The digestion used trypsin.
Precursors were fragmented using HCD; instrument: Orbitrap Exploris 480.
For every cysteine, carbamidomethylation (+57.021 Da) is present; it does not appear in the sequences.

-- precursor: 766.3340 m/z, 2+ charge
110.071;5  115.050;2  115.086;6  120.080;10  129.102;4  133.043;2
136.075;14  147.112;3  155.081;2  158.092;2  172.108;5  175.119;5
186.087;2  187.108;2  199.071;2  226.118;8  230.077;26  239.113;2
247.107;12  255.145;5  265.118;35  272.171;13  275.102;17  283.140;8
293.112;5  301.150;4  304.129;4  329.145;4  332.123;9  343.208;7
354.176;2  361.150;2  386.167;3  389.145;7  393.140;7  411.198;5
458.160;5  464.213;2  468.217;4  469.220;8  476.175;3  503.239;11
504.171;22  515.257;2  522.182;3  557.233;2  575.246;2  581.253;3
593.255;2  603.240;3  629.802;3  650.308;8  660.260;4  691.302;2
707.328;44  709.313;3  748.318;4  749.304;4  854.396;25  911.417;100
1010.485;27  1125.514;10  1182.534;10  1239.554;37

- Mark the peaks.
  911.417,y8
707.328,y6
1239.554,y12
265.118,a2
1010.485,y9
230.077,int. GGD
854.396,y7
504.171,b5-H2O
275.102,b2-H2O
136.075,imm Y
272.171,y2
503.239,y4
1182.534,y11
120.080,imm F
1125.514,y10
332.123,b3-H2O
650.308,y5
389.145,b4-H2O
343.208,y3
393.140,int. YGGD
255.145,y2-NH3
293.112,b2
175.119,y1
329.145,int. GGDV
660.260,b7-H2O
603.240,b6-H2O
522.182,b5
115.050,int. GG
133.043,imm C(cam)
158.092,y1-NH3

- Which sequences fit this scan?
  EYGGDVGFGFCAPR
Confidence: confident

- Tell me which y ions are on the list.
  y1, y2, y3, y4, y5, y6, y7, y8, y9, y10, y11 and y12.

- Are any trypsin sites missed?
  Count: 0.